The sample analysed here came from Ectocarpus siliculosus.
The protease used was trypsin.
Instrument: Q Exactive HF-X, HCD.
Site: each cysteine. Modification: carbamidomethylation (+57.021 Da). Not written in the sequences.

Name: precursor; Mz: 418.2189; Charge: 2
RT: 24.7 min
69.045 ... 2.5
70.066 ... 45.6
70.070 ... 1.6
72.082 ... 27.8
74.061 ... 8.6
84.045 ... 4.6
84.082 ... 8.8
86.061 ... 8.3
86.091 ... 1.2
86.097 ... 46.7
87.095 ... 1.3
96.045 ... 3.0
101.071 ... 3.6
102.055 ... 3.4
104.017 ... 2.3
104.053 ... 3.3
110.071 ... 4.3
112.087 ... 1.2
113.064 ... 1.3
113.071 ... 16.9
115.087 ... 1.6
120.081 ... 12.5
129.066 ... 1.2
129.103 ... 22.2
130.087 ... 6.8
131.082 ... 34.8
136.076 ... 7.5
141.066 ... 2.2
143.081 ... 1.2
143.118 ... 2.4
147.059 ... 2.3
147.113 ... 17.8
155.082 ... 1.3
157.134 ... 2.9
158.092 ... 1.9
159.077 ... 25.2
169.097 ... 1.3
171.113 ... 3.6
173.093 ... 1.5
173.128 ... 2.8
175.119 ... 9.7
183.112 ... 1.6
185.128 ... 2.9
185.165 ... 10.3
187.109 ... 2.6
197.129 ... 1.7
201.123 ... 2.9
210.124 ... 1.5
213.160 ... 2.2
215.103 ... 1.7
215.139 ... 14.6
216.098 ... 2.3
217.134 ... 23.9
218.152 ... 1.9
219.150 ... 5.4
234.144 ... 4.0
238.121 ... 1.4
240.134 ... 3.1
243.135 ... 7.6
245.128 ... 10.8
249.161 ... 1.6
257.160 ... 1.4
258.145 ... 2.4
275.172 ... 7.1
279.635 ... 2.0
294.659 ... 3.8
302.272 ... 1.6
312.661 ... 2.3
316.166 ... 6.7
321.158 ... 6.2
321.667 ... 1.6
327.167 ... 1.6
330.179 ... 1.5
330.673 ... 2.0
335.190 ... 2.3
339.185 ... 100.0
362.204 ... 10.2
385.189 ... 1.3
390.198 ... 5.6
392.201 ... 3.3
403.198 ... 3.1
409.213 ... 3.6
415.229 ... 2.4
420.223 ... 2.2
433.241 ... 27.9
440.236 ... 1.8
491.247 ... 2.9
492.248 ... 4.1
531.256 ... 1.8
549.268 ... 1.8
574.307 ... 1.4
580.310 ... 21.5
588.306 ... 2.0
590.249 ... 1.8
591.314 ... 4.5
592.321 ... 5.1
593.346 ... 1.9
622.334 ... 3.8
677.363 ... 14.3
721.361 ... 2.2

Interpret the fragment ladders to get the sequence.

The precursor at m/z 418.2189 with charge 2+ has a neutral mass of 834.423 Da.

The y series is read from the C-terminus and starts from water plus a proton (19.018):
y1 147.113: +128.095 = K
y2 275.172: +128.059 = Q
y3 362.204: +87.032 = S
y4 433.241: +71.037 = A
y5 580.310: +147.069 = F
y6 677.363: +97.053 = P
Remainder from the last y ion to MH+: 158.07 = a gap that fits A + S, or G + T (order open)

The b-ion series, read from the N-terminus, with a start of 1.007 (one proton):
b2 159.077: +158.070 = a gap that fits A + S, or G + T (order open)
b4 403.198: +244.121 = a gap that fits F + P, or L/I + M (order open)

Together the steps give {158.070}PFASQK, with each open stretch written as its mass.

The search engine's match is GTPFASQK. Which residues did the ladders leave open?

- GT: calculated 158.069, observed 158.070
Peptide mass: 834.424 Da (calculated).

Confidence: 99%
Peak labels: {"70.066": "P immonium", "74.061": "T immonium", "84.045": "Q-NH3 immonium", "84.082": "K-NH3 immonium", "101.071": "Q immonium", "120.081": "F immonium", "129.103": "y1-H2O", "130.087": "y1-NH3", "131.082": "a2", "141.066": "b2-H2O", "147.113": "y1", "159.077": "b2", "216.098": "internal-SQ", "217.134": "internal-PF-CO", "238.121": "b3-H2O", "245.128": "internal-PF", "257.160": "y2-H2O", "258.145": "y2-NH3", "275.172": "y2", "316.166": "internal-PFA", "330.179": "y6-H2O²⁺", "330.673": "y6-NH3²⁺", "339.185": "y6²⁺", "362.204": "y3", "385.189": "b4-H2O", "403.198": "b4", "409.213": "prec-H2O²⁺", "415.229": "y4-H2O", "433.241": "y4", "531.256": "internal-PFASQ", "580.310": "y5", "677.363": "y6"}